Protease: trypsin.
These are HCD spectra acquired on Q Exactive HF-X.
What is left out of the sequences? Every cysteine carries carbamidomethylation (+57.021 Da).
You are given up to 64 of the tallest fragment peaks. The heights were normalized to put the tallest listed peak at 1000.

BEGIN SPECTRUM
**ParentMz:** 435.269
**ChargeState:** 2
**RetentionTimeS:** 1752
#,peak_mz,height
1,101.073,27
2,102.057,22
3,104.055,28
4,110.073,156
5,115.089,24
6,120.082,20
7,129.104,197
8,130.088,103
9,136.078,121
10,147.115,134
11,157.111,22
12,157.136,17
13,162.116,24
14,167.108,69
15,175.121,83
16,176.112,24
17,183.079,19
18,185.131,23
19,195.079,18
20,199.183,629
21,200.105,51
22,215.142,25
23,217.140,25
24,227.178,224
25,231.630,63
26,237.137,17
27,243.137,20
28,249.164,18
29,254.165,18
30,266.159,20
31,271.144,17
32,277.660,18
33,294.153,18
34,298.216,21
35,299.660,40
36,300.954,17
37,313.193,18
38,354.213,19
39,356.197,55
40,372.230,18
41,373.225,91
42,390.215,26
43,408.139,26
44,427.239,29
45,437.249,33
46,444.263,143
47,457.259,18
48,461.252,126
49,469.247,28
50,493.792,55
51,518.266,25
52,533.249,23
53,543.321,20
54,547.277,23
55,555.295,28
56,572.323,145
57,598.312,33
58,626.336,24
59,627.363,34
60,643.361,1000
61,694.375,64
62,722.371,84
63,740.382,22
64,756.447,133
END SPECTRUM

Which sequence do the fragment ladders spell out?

At charge 2+, a precursor m/z of 435.269 gives a neutral mass of 868.523 Da.

y ions read from the C-terminal end; the starting point is water plus a proton (19.018):
y1 175.121: +156.103 = R
y3 373.225: +198.104 = a gap that fits P + T (order open)
y4 444.263: +71.038 = A
y5 572.323: +128.060 = Q
y6 643.361: +71.038 = A
y7 756.447: +113.086 = L/I
From the final y ion to the whole peptide (MH+): 113.08 = L/I

b series, read from the N-terminus, beginning at a proton (1.007):
b2 227.178: +226.171 = possibly L/I + L/I
b3 298.216: +71.038 = A

Reading, N- to C-terminus: LLAQA[198.104 Da]R (unresolved stretches are given as masses). Read L as L or I.

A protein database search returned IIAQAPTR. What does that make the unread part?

198.104: PT, 198.100 by calculation
Peptide mass: 868.513 Da (calculated).

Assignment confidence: almost certain, 99%
Fragment ions: 101.073 (imm(Q)) | 157.111 (y1-H2O) | 157.136 (int. IA-CO) | 175.121 (y1) | 185.131 (int. IA) | 199.183 (a2) | 200.105 (int. AQ) | 227.178 (b2) | 271.144 (int. AQA) | 277.660 (y5-H2O^2) | 298.216 (b3) | 313.193 (int. IAQ) | 356.197 (y3-NH3) | 373.225 (y3) | 427.239 (y4-NH3) | 444.263 (y4) | 555.295 (y5-NH3) | 572.323 (y5) | 626.336 (y6-NH3) | 643.361 (y6) | 756.447 (y7)